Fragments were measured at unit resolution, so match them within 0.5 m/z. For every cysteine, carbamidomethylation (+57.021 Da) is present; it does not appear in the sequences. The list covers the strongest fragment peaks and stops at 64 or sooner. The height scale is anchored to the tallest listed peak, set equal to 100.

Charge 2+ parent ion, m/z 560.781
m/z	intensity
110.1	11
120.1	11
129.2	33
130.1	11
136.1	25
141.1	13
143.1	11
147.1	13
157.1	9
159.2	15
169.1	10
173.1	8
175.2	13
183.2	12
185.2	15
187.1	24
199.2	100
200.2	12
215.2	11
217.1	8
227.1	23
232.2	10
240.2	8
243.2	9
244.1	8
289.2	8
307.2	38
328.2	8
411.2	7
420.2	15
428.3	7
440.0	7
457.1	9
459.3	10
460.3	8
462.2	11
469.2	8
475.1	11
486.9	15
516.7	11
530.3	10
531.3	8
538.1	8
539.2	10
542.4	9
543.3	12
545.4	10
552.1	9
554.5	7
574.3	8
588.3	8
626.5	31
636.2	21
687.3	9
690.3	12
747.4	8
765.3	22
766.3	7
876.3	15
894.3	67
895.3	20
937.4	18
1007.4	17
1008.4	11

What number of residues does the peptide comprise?
9 residues.

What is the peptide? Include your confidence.
IIEESEICK (prob. 0.99)

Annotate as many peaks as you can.
147.1 y1; 307.2 y2; 420.2 y3; 636.2 y5; 765.3 y6; 894.3 y7; 1007.4 y8; 227.1 b2; 129.2 y1-H2O; 289.2 y2-H2O; 747.4 y6-H2O; 199.2 a2; 328.2 a3; 766.3 y6 isotope; 895.3 y7 isotope; 1008.4 y8 isotope

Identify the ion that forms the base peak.
The ion at m/z 199.2 is a2, corresponding to the first 2 residues (II), charge 1+, minus CO.

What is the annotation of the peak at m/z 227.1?
m/z 227.1 is labelled b2, which refers to the first 2 residues (II), charge 1+.